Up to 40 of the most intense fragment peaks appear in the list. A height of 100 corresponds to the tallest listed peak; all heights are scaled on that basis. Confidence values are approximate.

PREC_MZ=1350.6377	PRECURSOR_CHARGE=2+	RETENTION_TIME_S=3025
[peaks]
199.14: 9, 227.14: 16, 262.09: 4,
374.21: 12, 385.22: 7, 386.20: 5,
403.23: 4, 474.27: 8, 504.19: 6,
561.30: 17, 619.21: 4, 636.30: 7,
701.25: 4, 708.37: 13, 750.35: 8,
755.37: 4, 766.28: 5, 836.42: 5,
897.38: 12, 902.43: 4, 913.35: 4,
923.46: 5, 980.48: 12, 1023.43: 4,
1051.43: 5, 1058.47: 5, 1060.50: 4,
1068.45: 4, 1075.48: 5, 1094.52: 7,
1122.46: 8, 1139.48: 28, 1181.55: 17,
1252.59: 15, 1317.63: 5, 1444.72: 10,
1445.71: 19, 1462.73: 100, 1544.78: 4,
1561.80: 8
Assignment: (+26)-TVFFDNM(ox)GNAVPLASNGSQFSAQQK (85%)
Modifications: an acetaldehyde adduct on the N-terminus and oxidation on M7
Intensity explained: 87%
Neutral mass: 2699.261 Da
Order taken from the database: T1-V2, F4-D5, G8-N9, P12-L13, Q23-K25
Interpreted peaks: 199.14 [a2] | 227.14 [b2] | 262.09 [NM(ox) internal] | 374.21 [b3] | 385.22 [y3-H2O] | 386.20 [y3-NH3] | 403.23 [y3] | 474.27 [y4] | 561.30 [y5] | 636.30 [b5] | 708.37 [y6] | 750.35 [b6] | 836.42 [y7] | 897.38 [b7] | 923.46 [y8] | 980.48 [y9] | 1068.45 [b9] | 1075.48 [b10-CH4SO] | 1094.52 [y10] | 1122.46 [b10-NH3] | 1139.48 [b10] | 1181.55 [y11] | 1252.59 [y12] | 1444.72 [y14-H2O] | 1445.71 [y14-NH3] | 1462.73 [y14] | 1544.78 [y15-NH3] | 1561.80 [y15]

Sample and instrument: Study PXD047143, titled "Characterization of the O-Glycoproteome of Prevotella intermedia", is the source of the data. Organism of origin: Prevotella intermedia ATCC 25611 = DSM 20706. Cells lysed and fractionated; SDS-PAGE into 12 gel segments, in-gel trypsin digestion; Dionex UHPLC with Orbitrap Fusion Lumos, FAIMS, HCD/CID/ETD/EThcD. Sample conditions: strain: ATCC 25611. Enzyme: trypsin. Acquisition instrument: Orbitrap Fusion Lumos.